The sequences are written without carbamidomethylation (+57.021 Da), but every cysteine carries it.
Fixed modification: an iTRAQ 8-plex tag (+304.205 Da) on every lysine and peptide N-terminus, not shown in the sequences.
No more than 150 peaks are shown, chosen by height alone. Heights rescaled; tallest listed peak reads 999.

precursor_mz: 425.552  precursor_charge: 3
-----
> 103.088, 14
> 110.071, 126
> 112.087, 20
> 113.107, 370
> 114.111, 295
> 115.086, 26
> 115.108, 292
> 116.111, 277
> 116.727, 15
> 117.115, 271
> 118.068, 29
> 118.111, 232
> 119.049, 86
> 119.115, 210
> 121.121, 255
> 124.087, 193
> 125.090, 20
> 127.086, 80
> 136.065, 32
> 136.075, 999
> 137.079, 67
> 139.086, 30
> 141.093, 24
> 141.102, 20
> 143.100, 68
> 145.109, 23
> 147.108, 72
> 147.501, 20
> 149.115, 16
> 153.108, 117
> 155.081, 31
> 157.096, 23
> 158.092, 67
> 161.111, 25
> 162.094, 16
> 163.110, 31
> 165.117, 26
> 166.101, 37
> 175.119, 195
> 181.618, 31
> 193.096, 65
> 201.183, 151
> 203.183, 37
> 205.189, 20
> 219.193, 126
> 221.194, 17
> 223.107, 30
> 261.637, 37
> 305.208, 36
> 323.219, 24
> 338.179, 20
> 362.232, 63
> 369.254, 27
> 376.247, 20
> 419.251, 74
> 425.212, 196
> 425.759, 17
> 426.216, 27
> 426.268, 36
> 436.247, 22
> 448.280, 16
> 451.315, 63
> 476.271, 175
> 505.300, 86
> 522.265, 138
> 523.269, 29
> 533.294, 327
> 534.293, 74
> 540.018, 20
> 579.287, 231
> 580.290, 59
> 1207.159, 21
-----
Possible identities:
* GGGGYGPSYR | 0.99
Chemical formula: C49[13C]7H83N16[15N]O17
Bond coverage: 8 of 9
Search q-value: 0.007
Neutral mass: 1273.634 Da
Interpreted peaks:
* 136.075 = Imm-Y
* 113.107 = reporter ion
* 533.294 = b4
* 114.111 = reporter ion
* 115.108 = reporter ion
* 116.111 = reporter ion
* 117.115 = reporter ion
* 121.121 = reporter ion
* 118.111 = reporter ion
* 579.287 = y5
* 119.115 = reporter ion
* 175.119 = y1
* 476.271 = b3
* 522.265 = y4
* 505.300 = a4
* 127.086 = internal GP-CO
* 534.293 = b4 iso1
* 419.251 = b2
* 137.079 = Imm-Y iso1
* 158.092 = y1-NH3
* 362.232 = b1
* 580.290 = y5 iso1
* 261.637 = y4 2+
* 305.208 = intact tag
* 155.081 = internal GP
* 523.269 = y4 iso1
* 338.179 = y2
* 112.087 = Imm-R-NH3
* 448.280 = a3

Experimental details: Sample: Prorocentrum donghaiense. The study asks how temperature changes the proteome of the marine dinoflagellate Prorocentrum donghaiense. Cultures were acclimated semi-continuously at 19, 22, 25 and 28 °C, and two biological replicates per temperature were combined in one iTRAQ 8-plex set that was fractionated before LC-MS/MS. Recorded for this sample: material: cells; medium: K medium in filtered seawater (30 psu); itraq mix: 19, 22, 25 and 28 °C, two biological replicates each. Protease: trypsin. Fragment spectra were generated by HCD and measured on Q Exactive.